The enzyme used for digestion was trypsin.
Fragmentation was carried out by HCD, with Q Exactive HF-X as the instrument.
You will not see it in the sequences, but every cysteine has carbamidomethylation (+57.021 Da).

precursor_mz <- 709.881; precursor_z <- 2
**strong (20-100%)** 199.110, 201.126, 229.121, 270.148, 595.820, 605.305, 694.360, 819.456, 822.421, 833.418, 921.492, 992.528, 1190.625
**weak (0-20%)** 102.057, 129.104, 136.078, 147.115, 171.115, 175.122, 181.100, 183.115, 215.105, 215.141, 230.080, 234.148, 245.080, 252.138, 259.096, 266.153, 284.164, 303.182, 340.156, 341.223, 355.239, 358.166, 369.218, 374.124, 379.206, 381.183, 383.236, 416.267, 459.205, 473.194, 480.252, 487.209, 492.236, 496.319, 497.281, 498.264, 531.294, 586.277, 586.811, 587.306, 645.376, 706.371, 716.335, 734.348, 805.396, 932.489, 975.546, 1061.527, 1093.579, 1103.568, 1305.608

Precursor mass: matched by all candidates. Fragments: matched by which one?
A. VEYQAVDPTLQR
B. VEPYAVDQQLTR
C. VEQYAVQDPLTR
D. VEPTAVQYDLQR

Answer: D, VEPTAVQYDLQR. A count of matched b and y ions gives 6 for A, 6 for B, 4 for C and 13 for D.

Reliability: very strong, 99%
What each peak is:
- y1, 175.12
- y2, 303.18
- y3, 416.27
- y4, 531.29
- y5, 694.36
- y6, 822.42
- y7, 921.49
- y8, 992.53
- y9, 1093.58
- y10, 1190.63
- y10 2+, 595.82
- b2, 229.12
- b5, 498.26
- y6-NH3, 805.40
- y10-H2O 2+, 586.81
- y10-NH3 2+, 587.31
- b5-H2O, 480.25
- a2, 201.13
- int AV, 171.12
- int PT-H2O, 181.10
- int PT, 199.11
- int PTA-H2O, 252.14
- int PTA, 270.15
- int PTAV, 369.22
- int PTAVQ, 497.28
- E immonium, 102.06
- Y immonium, 136.08
Probable second peptide in the scan: IDEEVVEPEMTK, 2+, precursor 709.85. Ions: y1 147.12, b3 358.17, y3 379.21, b4 487.21, b5 586.28, y5 605.31, y6 734.35, y7 833.42, y8 932.49, y9 1061.53, y11 1305.61